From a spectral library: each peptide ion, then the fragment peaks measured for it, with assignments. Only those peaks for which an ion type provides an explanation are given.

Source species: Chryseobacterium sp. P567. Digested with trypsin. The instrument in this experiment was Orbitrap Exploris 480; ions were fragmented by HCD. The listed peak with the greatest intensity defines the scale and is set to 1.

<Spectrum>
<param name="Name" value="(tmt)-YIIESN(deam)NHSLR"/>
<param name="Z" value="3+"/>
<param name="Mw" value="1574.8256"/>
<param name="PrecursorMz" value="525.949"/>
<mz>110.071 136.076 158.092 175.119 225.098 230.170 243.134 247.645 252.109 256.650 288.203 305.158 313.672 362.672 365.238 371.186 375.235 393.233 406.189 414.701 454.169 470.217 478.322 495.266 506.317 512.294 519.945 520.276 591.406 609.311 619.401 626.336 720.447 723.354 724.336 741.363 748.443 810.384 811.369 817.461 828.394 835.474 939.426 940.418 950.502 957.437 1064.544 1070.519</mz>
<ab>0.339 0.041 0.030 0.191 0.024 0.164 0.022 0.050 0.046 0.257 0.070 0.107 0.179 0.062 0.070 0.091 0.351 0.490 0.034 0.059 0.023 0.024 0.143 0.032 1.000 0.251 0.023 0.038 0.050 0.053 0.528 0.320 0.048 0.022 0.058 0.209 0.281 0.044 0.065 0.025 0.259 0.063 0.051 0.046 0.111 0.122 0.057 0.029</ab>
<label>"immonium H" "immonium Y" "y1-NH3" "y1" "internal HS" "intact tag" "internal IE" "y4-H2O^2" "internal NH" "y4^2" "y2" "y5-NH3^2" "y5^2" "y6-NH3^2" "a1" "y6^2" "y3" "b1" "y7-NH3^2" "y7^2" "internal SN(deam)NH" "y8-H2O^2" "a2" "y4-NH3" "b2" "y4" "parent-H2O^3" "parent-NH3^3" "a3" "y5-NH3" "b3" "y5" "a4" "y6-H2O" "y6-NH3" "y6" "b4" "y7-H2O" "y7-NH3" "b5-H2O" "y7" "b5" "y8-H2O" "y8-NH3" "b6" "y8" "b7" "y9"</label>
</Spectrum>
Estimated probability: 99%